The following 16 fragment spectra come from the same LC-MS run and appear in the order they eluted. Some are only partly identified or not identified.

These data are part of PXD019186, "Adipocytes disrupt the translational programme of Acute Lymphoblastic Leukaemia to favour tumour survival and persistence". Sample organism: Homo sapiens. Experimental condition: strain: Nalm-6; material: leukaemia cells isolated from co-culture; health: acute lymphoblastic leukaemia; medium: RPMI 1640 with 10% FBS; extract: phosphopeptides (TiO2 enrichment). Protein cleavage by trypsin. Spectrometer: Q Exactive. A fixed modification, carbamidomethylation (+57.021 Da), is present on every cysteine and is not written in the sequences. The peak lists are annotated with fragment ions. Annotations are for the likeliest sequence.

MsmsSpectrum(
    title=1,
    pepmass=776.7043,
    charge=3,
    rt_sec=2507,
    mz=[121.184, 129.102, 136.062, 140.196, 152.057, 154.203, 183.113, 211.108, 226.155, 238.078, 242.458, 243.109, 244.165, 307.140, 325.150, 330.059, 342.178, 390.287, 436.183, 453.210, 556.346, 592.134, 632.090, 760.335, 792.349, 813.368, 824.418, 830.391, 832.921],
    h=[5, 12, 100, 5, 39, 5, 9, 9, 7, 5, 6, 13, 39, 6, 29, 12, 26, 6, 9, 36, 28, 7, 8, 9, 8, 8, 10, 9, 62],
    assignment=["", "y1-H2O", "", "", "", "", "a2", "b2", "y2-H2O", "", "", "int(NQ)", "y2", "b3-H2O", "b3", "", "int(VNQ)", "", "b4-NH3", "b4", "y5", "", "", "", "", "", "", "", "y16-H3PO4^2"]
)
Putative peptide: [Gln->pyro-Glu]-QVNQISGAHNTSDKQT[Phospho]PSKPK (prob. 50%); alternatively [Gln->pyro-Glu]-QVNQISGAHNTS[Phospho]DKQTPSKPK (prob. 15%); alternatively [Gln->pyro-Glu]-QVNQIS[Phospho]GAHNTSDKQTPSKPK (prob. 10%); alternatively [Gln->pyro-Glu]-QVNQISGAHNT[Phospho]SDKQTPSKPK (prob. 10%)
Too few site-determining ions to place the modification firmly.

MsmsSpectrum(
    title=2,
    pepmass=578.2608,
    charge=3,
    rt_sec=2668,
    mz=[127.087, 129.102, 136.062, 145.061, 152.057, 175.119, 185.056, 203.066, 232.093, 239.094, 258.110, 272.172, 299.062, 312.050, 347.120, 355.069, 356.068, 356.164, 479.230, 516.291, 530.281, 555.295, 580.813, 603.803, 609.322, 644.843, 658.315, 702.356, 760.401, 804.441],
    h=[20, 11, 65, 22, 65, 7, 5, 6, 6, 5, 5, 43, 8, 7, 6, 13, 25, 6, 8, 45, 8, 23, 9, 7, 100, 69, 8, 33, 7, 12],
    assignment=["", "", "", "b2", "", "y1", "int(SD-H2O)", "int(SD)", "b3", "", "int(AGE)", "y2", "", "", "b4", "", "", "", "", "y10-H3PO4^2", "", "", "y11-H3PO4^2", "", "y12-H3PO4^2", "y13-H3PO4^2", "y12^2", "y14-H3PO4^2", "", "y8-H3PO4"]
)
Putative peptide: SGSDAGEARPPTPAS[Phospho]PR (prob. 80%); alternatively SGSDAGEARPPT[Phospho]PASPR (prob. 15%)
Too few site-determining ions to place the modification firmly.

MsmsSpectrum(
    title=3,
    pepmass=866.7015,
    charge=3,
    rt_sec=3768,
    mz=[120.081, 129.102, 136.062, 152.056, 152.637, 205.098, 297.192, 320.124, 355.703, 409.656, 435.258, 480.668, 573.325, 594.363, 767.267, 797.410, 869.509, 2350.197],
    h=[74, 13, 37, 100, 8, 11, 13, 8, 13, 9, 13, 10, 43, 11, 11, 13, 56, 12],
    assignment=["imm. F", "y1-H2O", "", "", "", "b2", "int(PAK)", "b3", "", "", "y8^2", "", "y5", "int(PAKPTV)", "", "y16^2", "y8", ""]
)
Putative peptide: FGDSSDS[Phospho]DNGFSSTGSTPAKPTVEK (prob. 20%); alternatively FGDSS[Phospho]DSDNGFSSTGSTPAKPTVEK (prob. 15%); alternatively FGDS[Phospho]SDSDNGFSSTGSTPAKPTVEK (prob. 15%)
Too few site-determining ions to place the modification firmly.

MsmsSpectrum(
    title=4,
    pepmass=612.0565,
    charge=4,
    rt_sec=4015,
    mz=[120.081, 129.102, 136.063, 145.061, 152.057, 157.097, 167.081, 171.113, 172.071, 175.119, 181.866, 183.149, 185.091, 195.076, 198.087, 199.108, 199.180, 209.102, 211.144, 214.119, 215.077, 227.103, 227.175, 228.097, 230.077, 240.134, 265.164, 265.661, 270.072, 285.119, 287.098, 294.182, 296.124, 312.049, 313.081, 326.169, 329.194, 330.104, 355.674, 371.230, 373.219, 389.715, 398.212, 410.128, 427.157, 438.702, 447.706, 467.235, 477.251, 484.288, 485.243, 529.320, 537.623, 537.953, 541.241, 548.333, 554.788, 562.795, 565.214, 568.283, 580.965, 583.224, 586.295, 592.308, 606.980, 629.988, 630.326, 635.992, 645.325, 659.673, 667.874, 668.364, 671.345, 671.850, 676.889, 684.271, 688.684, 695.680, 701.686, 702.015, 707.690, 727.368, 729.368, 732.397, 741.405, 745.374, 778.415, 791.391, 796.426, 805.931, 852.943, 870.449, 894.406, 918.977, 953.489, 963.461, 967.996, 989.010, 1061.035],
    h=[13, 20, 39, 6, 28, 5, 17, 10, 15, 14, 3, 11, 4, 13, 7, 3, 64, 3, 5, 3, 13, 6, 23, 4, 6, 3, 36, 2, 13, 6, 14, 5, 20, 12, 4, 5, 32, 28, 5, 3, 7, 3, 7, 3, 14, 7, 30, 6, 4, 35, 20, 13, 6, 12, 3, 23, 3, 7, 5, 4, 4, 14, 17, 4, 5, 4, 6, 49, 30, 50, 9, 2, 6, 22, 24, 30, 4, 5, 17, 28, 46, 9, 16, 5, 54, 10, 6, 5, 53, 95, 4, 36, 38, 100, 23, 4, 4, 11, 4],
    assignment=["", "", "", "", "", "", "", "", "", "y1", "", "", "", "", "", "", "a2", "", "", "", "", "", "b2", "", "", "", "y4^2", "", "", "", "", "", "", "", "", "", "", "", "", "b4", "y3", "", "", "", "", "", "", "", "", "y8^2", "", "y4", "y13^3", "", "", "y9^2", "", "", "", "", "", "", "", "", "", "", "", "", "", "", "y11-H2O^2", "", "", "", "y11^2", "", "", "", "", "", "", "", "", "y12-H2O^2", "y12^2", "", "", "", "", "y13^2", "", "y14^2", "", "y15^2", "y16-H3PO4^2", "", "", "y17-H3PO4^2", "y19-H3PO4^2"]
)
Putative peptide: ILGSAS[Phospho]PEEEQEKPILDRPTR (prob. 99%)

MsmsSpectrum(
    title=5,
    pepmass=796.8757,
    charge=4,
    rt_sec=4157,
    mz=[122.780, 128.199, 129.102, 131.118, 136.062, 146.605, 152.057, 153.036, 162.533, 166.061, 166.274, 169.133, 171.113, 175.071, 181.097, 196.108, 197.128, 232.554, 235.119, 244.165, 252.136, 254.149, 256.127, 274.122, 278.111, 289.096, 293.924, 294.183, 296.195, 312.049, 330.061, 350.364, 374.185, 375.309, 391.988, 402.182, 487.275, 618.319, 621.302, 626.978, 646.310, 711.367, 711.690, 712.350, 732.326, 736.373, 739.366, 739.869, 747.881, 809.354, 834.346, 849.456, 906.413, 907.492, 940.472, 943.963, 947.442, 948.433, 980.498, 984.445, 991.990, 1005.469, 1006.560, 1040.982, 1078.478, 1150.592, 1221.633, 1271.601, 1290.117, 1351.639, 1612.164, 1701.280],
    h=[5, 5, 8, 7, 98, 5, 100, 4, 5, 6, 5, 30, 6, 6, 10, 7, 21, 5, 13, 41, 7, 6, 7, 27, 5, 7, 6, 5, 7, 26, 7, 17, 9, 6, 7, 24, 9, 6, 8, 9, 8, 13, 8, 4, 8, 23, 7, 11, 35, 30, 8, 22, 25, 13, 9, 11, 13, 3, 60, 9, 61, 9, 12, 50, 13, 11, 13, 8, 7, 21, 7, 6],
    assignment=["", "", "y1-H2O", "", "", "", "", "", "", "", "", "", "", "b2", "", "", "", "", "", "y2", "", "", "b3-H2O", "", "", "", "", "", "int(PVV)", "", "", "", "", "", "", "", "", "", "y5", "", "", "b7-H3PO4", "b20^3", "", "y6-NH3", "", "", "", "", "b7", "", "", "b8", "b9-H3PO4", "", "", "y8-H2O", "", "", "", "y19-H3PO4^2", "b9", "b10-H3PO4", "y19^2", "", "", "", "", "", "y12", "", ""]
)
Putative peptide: SSVKT[Phospho]PEPVVPTAPEPHPTTSTDQPVT[Phospho]PK (prob. 70%); alternatively S[Phospho]SVKTPEPVVPTAPEPHPTTSTDQPVT[Phospho]PK (prob. 5%)
Too few site-determining ions to place the modification firmly.

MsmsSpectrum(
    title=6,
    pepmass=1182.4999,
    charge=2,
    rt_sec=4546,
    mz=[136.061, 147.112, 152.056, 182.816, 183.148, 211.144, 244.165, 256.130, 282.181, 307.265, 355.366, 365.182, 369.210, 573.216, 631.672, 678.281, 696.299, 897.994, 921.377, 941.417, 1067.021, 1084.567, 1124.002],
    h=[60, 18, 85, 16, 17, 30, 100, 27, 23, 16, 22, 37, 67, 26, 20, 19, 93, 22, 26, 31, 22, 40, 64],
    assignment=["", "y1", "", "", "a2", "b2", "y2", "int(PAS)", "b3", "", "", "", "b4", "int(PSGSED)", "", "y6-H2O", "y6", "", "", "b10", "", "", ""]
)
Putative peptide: LPASPSGSEDLSSVSSS[Phospho]PTSS[Phospho]PK (prob. 25%); alternatively LPASPSGSEDLSS[Phospho]VSSSPTSS[Phospho]PK (prob. 15%); alternatively LPASPSGSEDLSSVS[Phospho]SSPTSS[Phospho]PK (prob. 10%); alternatively LPASPSGSEDLS[Phospho]SVSSSPTSS[Phospho]PK (prob. 10%)
Too few site-determining ions to place the modification firmly.

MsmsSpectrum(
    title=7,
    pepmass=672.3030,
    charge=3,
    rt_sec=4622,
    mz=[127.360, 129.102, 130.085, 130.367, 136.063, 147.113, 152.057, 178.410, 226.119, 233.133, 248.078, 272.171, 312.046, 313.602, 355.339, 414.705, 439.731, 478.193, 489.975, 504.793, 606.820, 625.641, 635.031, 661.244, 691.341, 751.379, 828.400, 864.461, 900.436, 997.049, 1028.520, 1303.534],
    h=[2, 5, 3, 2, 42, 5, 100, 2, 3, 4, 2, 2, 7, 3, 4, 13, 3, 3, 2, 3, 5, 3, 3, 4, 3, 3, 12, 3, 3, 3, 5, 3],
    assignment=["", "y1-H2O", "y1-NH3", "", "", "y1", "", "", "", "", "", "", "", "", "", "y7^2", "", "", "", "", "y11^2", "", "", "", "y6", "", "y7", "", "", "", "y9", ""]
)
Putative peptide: TS[Phospho]QDYQALTVHDNLAMK (prob. 45%); alternatively T[Phospho]SQDYQALTVHDNLAMK (prob. 25%); alternatively TSQDY[Phospho]QALTVHDNLAMK (prob. 20%)
Too few site-determining ions to place the modification firmly.

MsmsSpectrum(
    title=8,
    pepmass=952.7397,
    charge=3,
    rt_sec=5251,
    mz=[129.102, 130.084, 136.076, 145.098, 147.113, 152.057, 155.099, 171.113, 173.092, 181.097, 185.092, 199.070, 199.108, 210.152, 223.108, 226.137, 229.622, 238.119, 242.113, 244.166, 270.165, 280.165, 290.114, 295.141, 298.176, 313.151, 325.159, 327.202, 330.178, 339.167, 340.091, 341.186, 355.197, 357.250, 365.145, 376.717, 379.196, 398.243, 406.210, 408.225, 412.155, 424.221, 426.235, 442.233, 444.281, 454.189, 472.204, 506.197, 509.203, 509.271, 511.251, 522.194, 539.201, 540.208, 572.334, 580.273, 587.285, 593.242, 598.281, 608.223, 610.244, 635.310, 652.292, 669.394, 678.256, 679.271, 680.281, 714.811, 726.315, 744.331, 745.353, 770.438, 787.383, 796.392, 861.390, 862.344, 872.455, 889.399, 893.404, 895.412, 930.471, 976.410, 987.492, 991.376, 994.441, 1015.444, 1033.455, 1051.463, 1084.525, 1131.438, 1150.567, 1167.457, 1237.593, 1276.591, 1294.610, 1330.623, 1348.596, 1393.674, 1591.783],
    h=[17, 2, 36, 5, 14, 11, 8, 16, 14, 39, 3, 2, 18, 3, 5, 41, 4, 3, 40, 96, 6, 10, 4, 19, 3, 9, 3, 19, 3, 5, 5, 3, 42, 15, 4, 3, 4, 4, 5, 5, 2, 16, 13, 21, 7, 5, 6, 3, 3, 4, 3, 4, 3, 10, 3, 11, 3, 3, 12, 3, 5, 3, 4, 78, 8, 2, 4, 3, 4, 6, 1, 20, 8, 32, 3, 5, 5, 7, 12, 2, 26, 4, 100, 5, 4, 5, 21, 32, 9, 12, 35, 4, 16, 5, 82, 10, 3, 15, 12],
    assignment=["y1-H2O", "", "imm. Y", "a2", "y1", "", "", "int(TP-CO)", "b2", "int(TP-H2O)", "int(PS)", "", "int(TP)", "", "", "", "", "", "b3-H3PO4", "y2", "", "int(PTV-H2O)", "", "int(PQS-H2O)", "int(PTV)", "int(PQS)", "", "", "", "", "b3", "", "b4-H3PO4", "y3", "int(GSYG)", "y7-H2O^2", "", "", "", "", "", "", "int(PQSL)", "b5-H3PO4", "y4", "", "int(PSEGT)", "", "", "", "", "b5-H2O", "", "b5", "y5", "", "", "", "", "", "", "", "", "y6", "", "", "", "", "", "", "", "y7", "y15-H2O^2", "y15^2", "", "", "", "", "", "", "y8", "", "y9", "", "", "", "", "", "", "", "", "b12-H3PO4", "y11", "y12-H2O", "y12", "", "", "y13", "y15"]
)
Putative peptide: TAS[Phospho]ISSS[Phospho]PSEGTPTVGSYGCTPQSLPK (prob. 60%); alternatively TAS[Phospho]ISSSPSEGT[Phospho]PTVGSYGCTPQSLPK (prob. 15%); alternatively TAS[Phospho]ISSSPS[Phospho]EGTPTVGSYGCTPQSLPK (prob. 10%); alternatively TAS[Phospho]ISS[Phospho]SPSEGTPTVGSYGCTPQSLPK (prob. 5%)
Too few site-determining ions to place the modification firmly.

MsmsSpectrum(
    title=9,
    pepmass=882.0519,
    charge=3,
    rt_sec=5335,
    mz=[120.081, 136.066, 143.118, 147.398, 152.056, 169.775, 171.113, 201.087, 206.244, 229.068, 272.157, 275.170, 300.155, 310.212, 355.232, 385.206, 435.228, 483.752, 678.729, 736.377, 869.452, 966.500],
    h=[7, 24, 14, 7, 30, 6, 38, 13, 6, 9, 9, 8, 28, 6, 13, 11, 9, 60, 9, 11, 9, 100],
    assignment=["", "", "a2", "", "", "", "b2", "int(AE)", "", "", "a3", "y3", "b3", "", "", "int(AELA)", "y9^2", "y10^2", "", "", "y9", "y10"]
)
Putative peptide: VAELALS[Phospho]LSSTS[Phospho]DDEPPSSVSHGAK (prob. 10%); alternatively VAELALS[Phospho]LSS[Phospho]TSDDEPPSSVSHGAK (prob. 5%); alternatively VAELALS[Phospho]LS[Phospho]STSDDEPPSSVSHGAK (prob. 5%); alternatively VAELALSLS[Phospho]STS[Phospho]DDEPPSSVSHGAK (prob. 5%)
Too few site-determining ions to place the modification firmly.

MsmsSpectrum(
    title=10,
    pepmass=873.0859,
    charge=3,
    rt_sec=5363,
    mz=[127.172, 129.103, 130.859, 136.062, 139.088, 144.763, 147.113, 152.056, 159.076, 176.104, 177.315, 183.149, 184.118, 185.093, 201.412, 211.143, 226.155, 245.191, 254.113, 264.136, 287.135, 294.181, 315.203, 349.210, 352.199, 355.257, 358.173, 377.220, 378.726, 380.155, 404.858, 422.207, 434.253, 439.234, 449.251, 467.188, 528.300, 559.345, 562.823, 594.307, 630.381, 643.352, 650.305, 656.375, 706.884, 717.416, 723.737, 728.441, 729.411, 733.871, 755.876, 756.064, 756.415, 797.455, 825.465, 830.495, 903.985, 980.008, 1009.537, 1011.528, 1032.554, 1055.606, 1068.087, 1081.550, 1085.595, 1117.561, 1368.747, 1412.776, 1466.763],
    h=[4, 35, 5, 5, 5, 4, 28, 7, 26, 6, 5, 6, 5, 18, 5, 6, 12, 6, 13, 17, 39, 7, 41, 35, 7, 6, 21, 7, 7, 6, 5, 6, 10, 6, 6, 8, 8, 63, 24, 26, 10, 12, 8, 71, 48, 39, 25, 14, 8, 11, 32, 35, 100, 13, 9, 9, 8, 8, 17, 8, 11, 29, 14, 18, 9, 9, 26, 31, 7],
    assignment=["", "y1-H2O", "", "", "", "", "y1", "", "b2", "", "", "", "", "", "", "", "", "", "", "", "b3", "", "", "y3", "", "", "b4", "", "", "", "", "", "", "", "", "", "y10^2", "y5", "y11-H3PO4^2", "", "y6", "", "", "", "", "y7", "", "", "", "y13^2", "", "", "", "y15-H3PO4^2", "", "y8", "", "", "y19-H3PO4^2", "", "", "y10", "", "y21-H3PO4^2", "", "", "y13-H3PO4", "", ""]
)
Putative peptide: TGQAGSLSGS[Phospho]PKPFS[Phospho]PQLSAPITTK (prob. 55%); alternatively TGQAGSLS[Phospho]GSPKPFS[Phospho]PQLSAPITTK (prob. 30%); alternatively TGQAGS[Phospho]LSGSPKPFS[Phospho]PQLSAPITTK (prob. 10%)
Too few site-determining ions to place the modification firmly.

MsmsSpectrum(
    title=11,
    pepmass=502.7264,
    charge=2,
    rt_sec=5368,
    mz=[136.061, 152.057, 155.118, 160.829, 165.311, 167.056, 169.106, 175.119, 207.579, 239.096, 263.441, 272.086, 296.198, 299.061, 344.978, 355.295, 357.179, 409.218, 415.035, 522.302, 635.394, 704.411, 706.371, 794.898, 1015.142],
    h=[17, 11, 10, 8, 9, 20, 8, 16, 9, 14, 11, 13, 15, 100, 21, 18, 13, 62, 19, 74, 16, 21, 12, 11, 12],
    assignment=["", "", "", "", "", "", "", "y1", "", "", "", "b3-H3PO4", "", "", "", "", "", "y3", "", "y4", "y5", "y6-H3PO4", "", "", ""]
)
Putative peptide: SDS[Phospho]LLSFR (prob. 80%); alternatively S[Phospho]DSLLSFR (prob. 20%)
Too few site-determining ions to place the modification firmly.

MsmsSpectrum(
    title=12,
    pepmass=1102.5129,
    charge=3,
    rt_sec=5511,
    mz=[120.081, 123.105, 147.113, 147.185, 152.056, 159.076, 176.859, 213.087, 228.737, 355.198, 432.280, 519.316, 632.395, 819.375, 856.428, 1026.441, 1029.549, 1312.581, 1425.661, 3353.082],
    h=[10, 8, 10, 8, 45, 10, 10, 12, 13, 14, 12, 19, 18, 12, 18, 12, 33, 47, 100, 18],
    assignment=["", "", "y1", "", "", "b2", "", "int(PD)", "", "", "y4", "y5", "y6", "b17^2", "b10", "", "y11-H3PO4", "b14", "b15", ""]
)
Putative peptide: TGAGGDGLARPEDDLPDLENGQGS[Phospho]AAEISTIAK (prob. 90%)

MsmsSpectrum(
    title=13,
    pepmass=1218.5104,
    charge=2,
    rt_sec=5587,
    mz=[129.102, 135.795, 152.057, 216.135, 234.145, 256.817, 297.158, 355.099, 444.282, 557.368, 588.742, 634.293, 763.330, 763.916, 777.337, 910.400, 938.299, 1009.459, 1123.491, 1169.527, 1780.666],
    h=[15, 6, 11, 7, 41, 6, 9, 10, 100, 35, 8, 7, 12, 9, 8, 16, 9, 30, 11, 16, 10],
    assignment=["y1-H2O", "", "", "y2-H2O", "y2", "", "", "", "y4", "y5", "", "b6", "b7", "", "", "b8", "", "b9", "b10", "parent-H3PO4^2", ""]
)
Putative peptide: KGGEFDEFVNDDT[Phospho]DDDLPISK (prob. 90%)

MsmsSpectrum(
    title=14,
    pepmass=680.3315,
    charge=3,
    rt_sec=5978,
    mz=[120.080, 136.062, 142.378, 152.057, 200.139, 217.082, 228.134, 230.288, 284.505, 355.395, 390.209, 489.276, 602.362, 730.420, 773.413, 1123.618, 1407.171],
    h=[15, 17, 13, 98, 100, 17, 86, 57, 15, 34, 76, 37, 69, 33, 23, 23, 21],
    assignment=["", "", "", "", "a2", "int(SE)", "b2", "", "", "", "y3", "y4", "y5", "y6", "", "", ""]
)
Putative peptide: NLSELQDTS[Phospho]LQQLVSQR (prob. 55%); alternatively NLS[Phospho]ELQDTSLQQLVSQR (prob. 20%); alternatively NLSELQDT[Phospho]SLQQLVSQR (prob. 15%)
Too few site-determining ions to place the modification firmly.

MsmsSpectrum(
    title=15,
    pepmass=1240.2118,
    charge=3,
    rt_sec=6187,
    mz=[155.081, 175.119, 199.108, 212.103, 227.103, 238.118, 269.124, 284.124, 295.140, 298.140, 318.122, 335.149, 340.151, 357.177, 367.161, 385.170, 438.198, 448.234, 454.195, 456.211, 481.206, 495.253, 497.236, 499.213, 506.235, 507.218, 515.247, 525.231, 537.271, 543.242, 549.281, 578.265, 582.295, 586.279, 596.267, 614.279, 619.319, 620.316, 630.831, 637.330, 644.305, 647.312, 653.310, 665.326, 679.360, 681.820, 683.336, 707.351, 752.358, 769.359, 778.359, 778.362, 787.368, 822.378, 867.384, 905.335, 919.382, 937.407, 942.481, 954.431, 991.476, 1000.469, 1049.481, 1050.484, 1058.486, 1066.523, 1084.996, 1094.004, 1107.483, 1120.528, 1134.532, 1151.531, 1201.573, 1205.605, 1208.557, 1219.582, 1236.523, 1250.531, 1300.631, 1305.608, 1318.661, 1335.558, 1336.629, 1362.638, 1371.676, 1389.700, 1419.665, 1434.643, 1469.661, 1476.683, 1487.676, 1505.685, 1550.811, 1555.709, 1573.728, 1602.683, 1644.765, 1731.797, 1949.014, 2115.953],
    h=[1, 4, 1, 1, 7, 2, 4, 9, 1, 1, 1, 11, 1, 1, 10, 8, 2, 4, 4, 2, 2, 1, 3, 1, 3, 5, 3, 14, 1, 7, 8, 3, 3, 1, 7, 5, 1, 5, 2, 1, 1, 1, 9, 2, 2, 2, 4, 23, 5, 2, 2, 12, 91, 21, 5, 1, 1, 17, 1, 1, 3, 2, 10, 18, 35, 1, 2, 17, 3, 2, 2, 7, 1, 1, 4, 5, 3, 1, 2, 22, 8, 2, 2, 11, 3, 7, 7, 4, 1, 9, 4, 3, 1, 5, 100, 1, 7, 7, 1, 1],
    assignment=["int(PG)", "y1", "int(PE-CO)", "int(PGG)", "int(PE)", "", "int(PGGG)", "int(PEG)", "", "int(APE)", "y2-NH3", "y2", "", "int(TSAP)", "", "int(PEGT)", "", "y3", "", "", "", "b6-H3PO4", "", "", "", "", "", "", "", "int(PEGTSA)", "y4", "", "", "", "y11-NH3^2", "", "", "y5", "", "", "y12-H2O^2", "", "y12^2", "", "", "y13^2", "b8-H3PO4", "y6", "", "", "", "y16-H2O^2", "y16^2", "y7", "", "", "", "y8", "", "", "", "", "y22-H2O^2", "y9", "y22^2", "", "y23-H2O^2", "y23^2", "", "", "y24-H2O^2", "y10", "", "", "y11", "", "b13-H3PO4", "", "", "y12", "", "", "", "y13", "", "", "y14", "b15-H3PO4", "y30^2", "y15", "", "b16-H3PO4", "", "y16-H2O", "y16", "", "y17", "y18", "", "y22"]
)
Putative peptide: LAS[Phospho]PSGSTSS[Phospho]GLEVVAPEGTSAPGGGPGTLDDSATICR (prob. 40%); alternatively LAS[Phospho]PSGSTS[Phospho]SGLEVVAPEGTSAPGGGPGTLDDSATICR (prob. 25%); alternatively LASPS[Phospho]GSTSS[Phospho]GLEVVAPEGTSAPGGGPGTLDDSATICR (prob. 10%); alternatively LASPS[Phospho]GSTS[Phospho]SGLEVVAPEGTSAPGGGPGTLDDSATICR (prob. 5%)
Too few site-determining ions to place the modification firmly.

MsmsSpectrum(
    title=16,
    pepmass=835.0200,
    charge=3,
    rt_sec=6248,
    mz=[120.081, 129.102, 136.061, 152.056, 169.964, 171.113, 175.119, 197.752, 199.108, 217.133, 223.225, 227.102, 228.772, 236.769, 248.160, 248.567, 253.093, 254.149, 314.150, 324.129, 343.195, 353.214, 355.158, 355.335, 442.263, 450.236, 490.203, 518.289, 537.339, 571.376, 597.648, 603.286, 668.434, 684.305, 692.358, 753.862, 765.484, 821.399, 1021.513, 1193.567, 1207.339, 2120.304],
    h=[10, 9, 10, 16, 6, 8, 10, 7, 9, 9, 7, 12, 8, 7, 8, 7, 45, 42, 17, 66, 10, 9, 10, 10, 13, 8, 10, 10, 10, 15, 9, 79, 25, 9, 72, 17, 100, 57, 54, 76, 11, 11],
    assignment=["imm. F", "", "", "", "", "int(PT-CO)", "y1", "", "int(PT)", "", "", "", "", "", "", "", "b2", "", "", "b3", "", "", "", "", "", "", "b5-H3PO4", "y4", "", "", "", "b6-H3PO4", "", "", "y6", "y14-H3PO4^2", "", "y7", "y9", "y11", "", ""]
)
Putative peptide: DHAPS[Phospho]IPTS[Phospho]PFGDSLESSTELR (prob. 90%); alternatively DHAPSIPT[Phospho]S[Phospho]PFGDSLESSTELR (prob. 5%)
Too few site-determining ions to place the modification firmly.